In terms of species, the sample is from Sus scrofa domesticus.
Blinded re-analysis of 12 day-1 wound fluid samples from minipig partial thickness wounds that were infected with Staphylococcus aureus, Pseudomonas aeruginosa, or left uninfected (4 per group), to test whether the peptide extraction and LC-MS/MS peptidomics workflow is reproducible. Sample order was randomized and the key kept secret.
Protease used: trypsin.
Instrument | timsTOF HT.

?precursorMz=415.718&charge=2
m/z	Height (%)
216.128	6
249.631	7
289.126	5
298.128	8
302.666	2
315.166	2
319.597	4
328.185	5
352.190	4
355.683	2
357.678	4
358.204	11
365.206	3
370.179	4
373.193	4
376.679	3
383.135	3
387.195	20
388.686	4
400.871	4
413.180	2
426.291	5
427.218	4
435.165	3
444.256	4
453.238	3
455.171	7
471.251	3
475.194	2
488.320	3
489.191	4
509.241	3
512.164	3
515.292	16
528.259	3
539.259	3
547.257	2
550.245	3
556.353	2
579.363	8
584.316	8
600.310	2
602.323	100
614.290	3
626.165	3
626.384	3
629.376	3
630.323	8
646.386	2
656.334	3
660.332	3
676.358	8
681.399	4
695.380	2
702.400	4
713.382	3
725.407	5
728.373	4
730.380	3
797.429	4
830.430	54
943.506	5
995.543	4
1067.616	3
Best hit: DLSKPDR
How sure: very strong
Matched intensity: 51%; Cleavages seen: 5 of 6; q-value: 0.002; Order taken from the database: P5-D6
Explained peaks:
358.204	y6++
370.179	y3-NH3+
387.195	y3+
427.218	b4-NH3+
515.292	y4+
584.316	y5-H2O+
602.323	y5+
656.334	b6+
830.430	precursor+